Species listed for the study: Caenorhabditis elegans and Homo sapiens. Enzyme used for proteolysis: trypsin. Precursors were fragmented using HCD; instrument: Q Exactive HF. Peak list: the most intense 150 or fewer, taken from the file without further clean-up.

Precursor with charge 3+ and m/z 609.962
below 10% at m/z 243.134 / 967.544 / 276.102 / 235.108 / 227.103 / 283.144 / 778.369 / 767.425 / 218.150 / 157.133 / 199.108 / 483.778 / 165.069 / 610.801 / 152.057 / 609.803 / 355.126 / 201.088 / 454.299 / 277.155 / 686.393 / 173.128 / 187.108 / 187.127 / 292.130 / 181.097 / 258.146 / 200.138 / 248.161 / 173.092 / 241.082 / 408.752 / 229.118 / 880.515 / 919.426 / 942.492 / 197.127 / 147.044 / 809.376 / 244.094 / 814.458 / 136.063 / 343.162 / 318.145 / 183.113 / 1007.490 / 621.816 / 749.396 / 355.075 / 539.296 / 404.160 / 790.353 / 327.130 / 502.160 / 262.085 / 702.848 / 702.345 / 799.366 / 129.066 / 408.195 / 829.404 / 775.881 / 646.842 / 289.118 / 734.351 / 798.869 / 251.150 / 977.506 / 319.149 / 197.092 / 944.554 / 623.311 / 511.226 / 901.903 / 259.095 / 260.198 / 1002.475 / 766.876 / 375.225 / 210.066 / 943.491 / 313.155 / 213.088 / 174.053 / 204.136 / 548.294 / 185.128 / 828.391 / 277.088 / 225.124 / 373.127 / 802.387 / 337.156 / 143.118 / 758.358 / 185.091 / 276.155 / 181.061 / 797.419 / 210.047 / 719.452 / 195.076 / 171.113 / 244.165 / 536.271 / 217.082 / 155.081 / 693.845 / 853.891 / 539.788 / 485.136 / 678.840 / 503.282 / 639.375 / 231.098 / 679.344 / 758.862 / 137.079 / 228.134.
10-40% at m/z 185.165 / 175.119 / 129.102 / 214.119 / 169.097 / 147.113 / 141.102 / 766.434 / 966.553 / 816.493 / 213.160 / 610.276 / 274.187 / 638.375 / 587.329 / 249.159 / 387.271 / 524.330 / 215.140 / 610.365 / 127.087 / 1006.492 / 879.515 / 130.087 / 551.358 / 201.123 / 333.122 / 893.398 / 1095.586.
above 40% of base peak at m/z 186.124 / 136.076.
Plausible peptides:
1. NVEENM(ox)ESLQNHLVR 99%
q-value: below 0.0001 | Taxon: Caenorhabditis elegans | Residues whose order the peaks leave open: N1-V2
Identified fragments: y1 175.119, a2 186.124, a2 iso1 187.127, b2-NH3 197.092, b2 214.119, y2 274.187, b3 343.162, y3 387.271, y8 2+ 483.778, y4 524.330, y9-H2O 2+ 539.296, y9-NH3 2+ 539.788, y9 2+ 548.294, y10 2+ 621.816, y5 638.375, y5 iso1 639.375, y11-CH4SO 2+ 646.842, y11 2+ 678.840, y11 2+ iso1 679.344, y12-H2O 2+ 734.351, y6 766.434, y13-H2O 2+ 798.869, y13-H2O 2+ iso1 799.366, y7 879.515, y7 iso1 880.515, y8 966.553, y9 1095.586